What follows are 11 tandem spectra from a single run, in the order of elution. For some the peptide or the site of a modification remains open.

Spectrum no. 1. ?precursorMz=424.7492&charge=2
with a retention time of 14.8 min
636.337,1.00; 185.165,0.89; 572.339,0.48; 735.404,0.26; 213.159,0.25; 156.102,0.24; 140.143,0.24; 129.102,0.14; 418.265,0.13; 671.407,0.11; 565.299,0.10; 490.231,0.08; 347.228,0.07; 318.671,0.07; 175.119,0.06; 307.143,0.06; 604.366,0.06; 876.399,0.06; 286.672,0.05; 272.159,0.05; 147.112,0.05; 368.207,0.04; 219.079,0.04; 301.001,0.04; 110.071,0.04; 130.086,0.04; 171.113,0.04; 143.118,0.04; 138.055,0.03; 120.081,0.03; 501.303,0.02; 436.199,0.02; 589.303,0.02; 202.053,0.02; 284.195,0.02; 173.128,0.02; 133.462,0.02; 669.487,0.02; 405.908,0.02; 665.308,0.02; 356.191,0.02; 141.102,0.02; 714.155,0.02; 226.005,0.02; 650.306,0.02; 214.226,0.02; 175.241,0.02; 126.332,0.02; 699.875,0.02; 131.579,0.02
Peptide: IVAM(ox)AK(lac)K
Est. probability: 0.90
Mass error: +0.1 ppm
Observed mass: 847.484 Da
Order not shown by the fragments: none
Labelled peaks:
mz,ion
147.112,y_1 +K
347.228,y_2 +K(lac)
418.265,y_3 +A
565.299,y_4 +M(ox)
636.337,y_5 +A
318.671,y_5²⁺
735.404,y_6 +V
368.207,y_6²⁺
213.159,b_2 +IV
284.195,b_3 +A
129.102,y_1-H2O
130.086,y_1-NH3
501.303,y_4-CH4SO
572.339,y_5-CH4SO
286.672,y_5-CH4SO²⁺
671.407,y_6-CH4SO
185.165,a_2
143.118,internal VA-CO
171.113,internal VA
219.079,internal AM(ox)
272.159,internal AK(lac)
490.231,internal AM(ox)AK(lac)

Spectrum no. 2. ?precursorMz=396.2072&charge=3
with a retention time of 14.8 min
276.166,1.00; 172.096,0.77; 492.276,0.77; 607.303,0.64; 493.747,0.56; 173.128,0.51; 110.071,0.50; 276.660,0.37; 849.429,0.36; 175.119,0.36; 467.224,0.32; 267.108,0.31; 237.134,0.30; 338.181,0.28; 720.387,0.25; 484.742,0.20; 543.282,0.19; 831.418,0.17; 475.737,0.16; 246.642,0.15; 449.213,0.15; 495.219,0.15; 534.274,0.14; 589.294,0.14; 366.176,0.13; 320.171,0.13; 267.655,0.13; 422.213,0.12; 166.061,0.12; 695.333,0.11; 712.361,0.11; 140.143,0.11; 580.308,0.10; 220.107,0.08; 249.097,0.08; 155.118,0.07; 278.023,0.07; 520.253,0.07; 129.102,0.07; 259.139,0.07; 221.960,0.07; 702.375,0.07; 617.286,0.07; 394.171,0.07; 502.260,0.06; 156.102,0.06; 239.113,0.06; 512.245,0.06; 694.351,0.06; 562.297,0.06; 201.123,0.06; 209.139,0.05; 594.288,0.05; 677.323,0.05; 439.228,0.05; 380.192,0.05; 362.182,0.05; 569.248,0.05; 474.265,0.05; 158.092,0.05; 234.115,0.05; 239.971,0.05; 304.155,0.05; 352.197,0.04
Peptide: HK(lac)ELM(ox)RER
Est. probability: 0.70
Observed mass: 1185.600 Da
Labelled peaks:
mz,ion
175.119,y_1 +R
607.303,y_4 +M(ox)RE
304.155,y_4²⁺
720.387,y_5 +L
849.429,y_6 +E
338.181,b_2 +HK(lac)
467.224,b_3 +E
234.115,b_3²⁺
580.308,b_4 +L
158.092,y_1-NH3
589.294,y_4-H2O
702.375,y_5-H2O
831.418,y_6-H2O
320.171,b_2-H2O
449.213,b_3-H2O
562.297,b_4-H2O
439.228,a_3
110.071,imm. H

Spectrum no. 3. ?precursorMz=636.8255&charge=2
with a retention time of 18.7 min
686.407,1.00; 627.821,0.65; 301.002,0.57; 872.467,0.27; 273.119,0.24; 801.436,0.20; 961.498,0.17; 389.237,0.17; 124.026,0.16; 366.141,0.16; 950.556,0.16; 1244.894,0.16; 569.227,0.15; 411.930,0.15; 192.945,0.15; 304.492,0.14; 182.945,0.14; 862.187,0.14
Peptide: QGSQADPK(lac)LEK
Est. probability: 0.85
Mass error: +0.6 ppm
Observed mass: 1271.636 Da
Order not shown by the fragments: Q1-S3, P7-K8, L9-K11
Labelled peaks:
mz,ion
389.237,y_3 +LEK
686.407,y_5 +PK(lac)
801.436,y_6 +D
872.467,y_7 +A
273.119,b_3 +QGS
569.227,b_6-H2O
627.821,precursor-H2O²⁺

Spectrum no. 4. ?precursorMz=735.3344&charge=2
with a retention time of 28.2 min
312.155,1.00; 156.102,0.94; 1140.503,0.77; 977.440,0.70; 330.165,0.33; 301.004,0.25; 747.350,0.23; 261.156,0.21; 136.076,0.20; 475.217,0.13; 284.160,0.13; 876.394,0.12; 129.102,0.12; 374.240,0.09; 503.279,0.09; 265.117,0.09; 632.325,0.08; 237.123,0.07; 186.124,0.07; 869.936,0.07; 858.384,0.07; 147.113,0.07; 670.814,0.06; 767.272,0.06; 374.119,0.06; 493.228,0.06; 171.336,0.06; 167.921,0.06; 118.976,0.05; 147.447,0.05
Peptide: EK(lac)YTEDEELNK
Est. probability: 0.90
Mass error: -1.8 ppm
Observed mass: 1468.654 Da
Order not shown by the fragments: none
Labelled peaks:
mz,ion
147.113,y_1 +K
261.156,y_2 +N
374.240,y_3 +L
503.279,y_4 +E
632.325,y_5 +E
747.350,y_6 +D
876.394,y_7 +E
977.440,y_8 +T
1140.503,y_9 +Y
670.814,y_10²⁺ +K(lac)
330.165,b_2 +EK(lac)
493.228,b_3 +Y
129.102,y_1-H2O
858.384,y_7-H2O
312.155,b_2-H2O
475.217,b_3-H2O
237.123,internal YT-CO
265.117,internal YT
374.119,internal EDE
136.076,imm. Y

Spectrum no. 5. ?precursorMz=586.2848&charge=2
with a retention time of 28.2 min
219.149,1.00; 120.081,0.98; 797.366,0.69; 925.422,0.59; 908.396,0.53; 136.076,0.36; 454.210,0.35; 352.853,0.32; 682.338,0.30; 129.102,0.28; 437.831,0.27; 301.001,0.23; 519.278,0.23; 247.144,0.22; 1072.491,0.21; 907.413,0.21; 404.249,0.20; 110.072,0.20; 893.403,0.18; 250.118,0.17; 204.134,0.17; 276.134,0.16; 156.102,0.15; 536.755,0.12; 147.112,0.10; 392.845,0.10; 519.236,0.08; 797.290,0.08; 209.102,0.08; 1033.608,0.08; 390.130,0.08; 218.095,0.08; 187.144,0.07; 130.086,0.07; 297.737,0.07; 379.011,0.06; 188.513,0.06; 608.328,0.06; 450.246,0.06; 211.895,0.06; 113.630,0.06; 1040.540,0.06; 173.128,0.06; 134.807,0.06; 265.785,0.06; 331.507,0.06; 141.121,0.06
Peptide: VFQDYDK(lac)GK
Est. probability: 0.90
Mass error: -0.6 ppm
Observed mass: 1170.555 Da
Order not shown by the fragments: none
Labelled peaks:
mz,ion
147.112,y_1 +K
204.134,y_2 +G
404.249,y_3 +K(lac)
519.278,y_4 +D
682.338,y_5 +Y
797.366,y_6 +D
925.422,y_7 +Q
1072.491,y_8 +F
536.755,y_8²⁺
247.144,b_2 +VF
129.102,y_1-H2O
130.086,y_1-NH3
907.413,y_7-H2O
908.396,y_7-NH3
454.210,y_7-H2O²⁺
219.149,a_2
276.134,internal FQ
120.081,imm. F
136.076,imm. Y

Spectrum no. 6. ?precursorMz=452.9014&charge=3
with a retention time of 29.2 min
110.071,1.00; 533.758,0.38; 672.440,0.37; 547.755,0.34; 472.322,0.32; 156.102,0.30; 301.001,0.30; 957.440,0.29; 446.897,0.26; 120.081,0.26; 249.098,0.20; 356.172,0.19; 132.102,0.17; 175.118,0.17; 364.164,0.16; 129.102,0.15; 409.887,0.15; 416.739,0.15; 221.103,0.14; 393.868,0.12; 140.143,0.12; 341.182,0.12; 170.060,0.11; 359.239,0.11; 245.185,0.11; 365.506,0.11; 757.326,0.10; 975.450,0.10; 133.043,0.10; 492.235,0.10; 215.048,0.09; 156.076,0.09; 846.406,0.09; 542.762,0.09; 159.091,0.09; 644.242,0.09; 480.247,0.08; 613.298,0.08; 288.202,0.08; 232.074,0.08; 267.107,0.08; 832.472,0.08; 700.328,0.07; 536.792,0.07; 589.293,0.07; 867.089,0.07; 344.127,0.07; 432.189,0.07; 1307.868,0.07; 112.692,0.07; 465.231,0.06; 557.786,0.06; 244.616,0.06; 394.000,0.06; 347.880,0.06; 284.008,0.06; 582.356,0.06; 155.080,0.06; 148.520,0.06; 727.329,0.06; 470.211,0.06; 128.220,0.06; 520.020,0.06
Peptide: EHEEHLK(lac)HLL
Est. probability: 0.90
Mass error: -0.7 ppm
Observed mass: 1355.682 Da
Order not shown by the fragments: E3-L6
Labelled peaks:
mz,ion
132.102,y_1 +L
245.185,y_2 +L
582.356,y_4 +K(lac)H
409.887,y_9³⁺
267.107,b_2 +EH
975.450,b_7
613.298,b_9²⁺ +HL
536.792,y_8-H2O²⁺
249.098,b_2-H2O
644.242,b_5-H2O
757.326,b_6-H2O
957.440,b_7-H2O
547.755,b_8-H2O²⁺
446.897,precursor-H2O³⁺
110.071,imm. H

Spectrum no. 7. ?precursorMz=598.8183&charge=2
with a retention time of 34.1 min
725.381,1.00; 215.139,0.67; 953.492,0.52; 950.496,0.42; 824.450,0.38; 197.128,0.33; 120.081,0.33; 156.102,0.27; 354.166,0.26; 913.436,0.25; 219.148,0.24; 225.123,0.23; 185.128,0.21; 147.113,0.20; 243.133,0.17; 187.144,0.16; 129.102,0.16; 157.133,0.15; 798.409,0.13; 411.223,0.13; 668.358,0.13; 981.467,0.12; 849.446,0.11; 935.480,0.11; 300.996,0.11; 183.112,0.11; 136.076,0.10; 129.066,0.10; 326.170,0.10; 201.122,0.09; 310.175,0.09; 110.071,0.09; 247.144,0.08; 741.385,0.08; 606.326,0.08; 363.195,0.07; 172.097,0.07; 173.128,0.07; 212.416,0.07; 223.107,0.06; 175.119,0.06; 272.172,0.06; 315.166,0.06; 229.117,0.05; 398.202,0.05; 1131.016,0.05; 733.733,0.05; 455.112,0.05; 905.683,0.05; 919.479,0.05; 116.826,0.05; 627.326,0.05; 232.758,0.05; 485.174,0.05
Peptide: ALVDGPESGVPR
Est. probability: 0.90
Mass error: +2.0 ppm
Observed mass: 1195.622 Da
Order not shown by the fragments: A1-L2, P6-V10
Labelled peaks:
mz,ion
175.119,y_1 +R
272.172,y_2 +P
741.385,y_7
798.409,y_8 +G
913.436,y_9 +D
185.128,b_2 +AL
157.133,a_2

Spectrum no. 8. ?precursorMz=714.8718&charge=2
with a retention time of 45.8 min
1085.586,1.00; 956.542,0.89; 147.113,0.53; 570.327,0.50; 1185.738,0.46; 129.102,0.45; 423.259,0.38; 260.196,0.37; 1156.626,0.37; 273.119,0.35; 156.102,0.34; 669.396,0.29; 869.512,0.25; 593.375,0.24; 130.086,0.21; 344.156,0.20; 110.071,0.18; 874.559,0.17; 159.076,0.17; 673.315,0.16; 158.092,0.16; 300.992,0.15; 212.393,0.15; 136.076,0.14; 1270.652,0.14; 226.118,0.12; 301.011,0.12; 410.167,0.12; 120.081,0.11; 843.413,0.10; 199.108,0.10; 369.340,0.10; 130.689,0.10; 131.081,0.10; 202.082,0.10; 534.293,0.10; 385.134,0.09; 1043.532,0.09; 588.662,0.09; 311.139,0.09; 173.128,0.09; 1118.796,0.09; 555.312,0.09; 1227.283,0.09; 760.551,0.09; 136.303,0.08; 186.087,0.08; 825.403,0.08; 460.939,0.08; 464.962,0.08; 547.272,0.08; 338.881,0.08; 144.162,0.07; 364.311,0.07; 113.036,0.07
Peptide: ASNAESK(lac)VFYLK
Est. probability: 0.90
Mass error: -0.4 ppm
Observed mass: 1427.729 Da
Order not shown by the fragments: A1-S2
Labelled peaks:
mz,ion
147.113,y_1 +K
260.196,y_2 +L
423.259,y_3 +Y
570.327,y_4 +F
669.396,y_5 +V
869.512,y_6 +K(lac)
956.542,y_7 +S
1085.586,y_8 +E
1156.626,y_9 +A
159.076,b_2 +AS
273.119,b_3 +N
344.156,b_4 +A
129.102,y_1-H2O
130.086,y_1-NH3
534.293,y_8-H2O²⁺
131.081,a_2
158.092,internal NA-CO
186.087,internal NA
202.082,internal SN
311.139,internal FY
120.081,imm. F
136.076,imm. Y

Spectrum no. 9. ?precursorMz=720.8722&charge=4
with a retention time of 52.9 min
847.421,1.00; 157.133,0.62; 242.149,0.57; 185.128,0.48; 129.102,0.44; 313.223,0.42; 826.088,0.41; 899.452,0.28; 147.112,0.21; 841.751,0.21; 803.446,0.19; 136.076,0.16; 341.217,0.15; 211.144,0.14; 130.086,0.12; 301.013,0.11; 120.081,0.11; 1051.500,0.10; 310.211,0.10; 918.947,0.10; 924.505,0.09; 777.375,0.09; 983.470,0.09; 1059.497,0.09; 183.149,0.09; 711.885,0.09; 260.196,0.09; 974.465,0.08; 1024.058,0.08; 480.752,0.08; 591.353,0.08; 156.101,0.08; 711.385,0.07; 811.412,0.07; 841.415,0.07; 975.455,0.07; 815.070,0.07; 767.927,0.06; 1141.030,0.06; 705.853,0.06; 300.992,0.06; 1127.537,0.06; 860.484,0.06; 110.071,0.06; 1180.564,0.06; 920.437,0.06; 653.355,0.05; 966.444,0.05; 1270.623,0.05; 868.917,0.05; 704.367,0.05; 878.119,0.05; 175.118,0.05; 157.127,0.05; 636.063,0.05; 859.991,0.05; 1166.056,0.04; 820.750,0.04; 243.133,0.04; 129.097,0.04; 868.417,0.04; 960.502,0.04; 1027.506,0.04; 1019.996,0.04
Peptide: ALGVPLVEHQTDLM(ox)K(hib)GEHMTPAYLK
Est. probability: 0.70
Observed mass: 2879.460 Da
Labelled peaks:
mz,ion
147.112,y_1 +K
260.196,y_2 +L
591.353,y_5 +PAY
960.502,y_8 +HMT
480.752,y_8²⁺
868.417,y_14²⁺
918.947,y_15²⁺ +T
1051.500,y_17²⁺ +HQ
777.375,y_19³⁺ +VE
815.070,y_20³⁺ +L
1270.623,y_21²⁺ +P
847.421,y_21³⁺
899.452,y_23³⁺ +GV
185.128,b_2 +AL
242.149,b_3 +G
341.217,b_4 +V
129.102,y_1-H2O
130.086,y_1-NH3
974.465,y_16-NH3²⁺
157.133,a_2
313.223,a_4
183.149,internal PL-CO
211.144,internal PL
310.211,internal VPL
704.367,internal PLVEHQ
110.071,imm. H
136.076,imm. Y
868.917,y_14²⁺ iso1

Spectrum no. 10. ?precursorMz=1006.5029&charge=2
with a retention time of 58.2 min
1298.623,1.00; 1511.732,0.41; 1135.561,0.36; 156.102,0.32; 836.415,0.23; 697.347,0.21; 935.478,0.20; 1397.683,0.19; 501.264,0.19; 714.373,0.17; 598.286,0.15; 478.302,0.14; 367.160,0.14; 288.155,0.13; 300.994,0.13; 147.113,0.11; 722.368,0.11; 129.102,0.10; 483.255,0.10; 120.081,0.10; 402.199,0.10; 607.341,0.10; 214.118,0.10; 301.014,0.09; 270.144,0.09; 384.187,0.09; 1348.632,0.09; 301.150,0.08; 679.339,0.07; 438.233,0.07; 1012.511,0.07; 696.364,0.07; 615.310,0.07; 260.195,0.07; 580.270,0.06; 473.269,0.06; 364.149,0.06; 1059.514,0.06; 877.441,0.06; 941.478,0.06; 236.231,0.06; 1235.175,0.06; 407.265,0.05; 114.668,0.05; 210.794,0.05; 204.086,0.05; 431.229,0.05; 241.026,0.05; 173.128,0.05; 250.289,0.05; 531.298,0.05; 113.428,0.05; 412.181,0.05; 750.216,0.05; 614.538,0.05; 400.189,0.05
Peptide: GGVSK(lac)NVYEAVNDEAFLK
Est. probability: 0.90
Mass error: +0.7 ppm
Observed mass: 2010.991 Da
Order not shown by the fragments: G1-V3, E9-A10
Labelled peaks:
mz,ion
147.113,y_1 +K
260.195,y_2 +L
407.265,y_3 +F
478.302,y_4 +A
607.341,y_5 +E
722.368,y_6 +D
836.415,y_7 +N
935.478,y_8 +V
1135.561,y_10 +EA
1298.623,y_11 +Y
1397.683,y_12 +V
1511.732,y_13 +N
214.118,b_3 +GGV
301.150,b_4 +S
501.264,b_5 +K(lac)
615.310,b_6 +N
714.373,b_7 +V
877.441,b_8 +Y
129.102,y_1-H2O
483.255,b_5-H2O
598.286,b_6-NH3
696.364,b_7-H2O
697.347,b_7-NH3
1059.514,b_10-H2O
473.269,a_5
270.144,internal SK(lac)-H2O
288.155,internal SK(lac)
364.149,internal YEA
384.187,internal SK(lac)N-H2O
402.199,internal SK(lac)N
120.081,imm. F

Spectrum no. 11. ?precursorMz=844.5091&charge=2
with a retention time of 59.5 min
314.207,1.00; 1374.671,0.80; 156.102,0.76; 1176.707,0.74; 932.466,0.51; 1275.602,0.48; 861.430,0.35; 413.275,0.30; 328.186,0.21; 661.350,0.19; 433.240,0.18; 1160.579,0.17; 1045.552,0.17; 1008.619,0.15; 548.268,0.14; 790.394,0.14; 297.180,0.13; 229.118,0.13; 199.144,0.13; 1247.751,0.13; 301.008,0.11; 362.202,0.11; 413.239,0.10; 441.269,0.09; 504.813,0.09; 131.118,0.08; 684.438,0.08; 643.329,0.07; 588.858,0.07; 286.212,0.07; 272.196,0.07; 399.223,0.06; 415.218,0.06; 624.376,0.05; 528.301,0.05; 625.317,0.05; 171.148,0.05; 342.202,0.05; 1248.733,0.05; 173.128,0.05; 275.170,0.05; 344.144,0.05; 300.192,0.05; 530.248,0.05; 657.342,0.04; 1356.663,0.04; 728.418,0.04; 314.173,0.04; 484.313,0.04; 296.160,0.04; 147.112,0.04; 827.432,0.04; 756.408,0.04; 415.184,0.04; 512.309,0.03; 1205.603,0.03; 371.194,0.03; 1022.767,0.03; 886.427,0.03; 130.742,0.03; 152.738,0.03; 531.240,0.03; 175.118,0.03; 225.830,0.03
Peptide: VVEIAPAPNLPIK(lac)VR
Est. probability: 0.80
Observed mass: 1687.004 Da
Labelled peaks:
mz,ion
175.118,y_1 +R
684.438,y_5
1008.619,y_8 +PNL
504.813,y_8²⁺
1176.707,y_10 +PA
588.858,y_10²⁺
1247.751,y_11 +A
624.376,y_11²⁺
199.144,b_2 +VV
328.186,b_3 +E
441.269,b_4 +I
512.309,b_5 +A
171.148,a_2
300.192,a_3
413.275,a_4
484.313,a_5
296.160,internal EIA-H2O
314.173,internal EIA
342.202,internal VEI
413.239,internal VEIA

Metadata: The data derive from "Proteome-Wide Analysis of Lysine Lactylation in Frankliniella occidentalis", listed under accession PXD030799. Taxon: Frankliniella sp. BIOUG14947-G11. Survey of lysine lactylation across the proteome of the western flower thrips, a vector of plant viruses. Whole thrips proteins were digested and lactylated peptides were enriched with an anti-lactyllysine antibody; there are no experimental groups. Recorded for this sample: material: whole insect; extract: anti-lactyllysine immunoaffinity enrichment. Peptides were produced with trypsin as the protease. The instrument in this experiment was Q Exactive HF; ions were fragmented by HCD.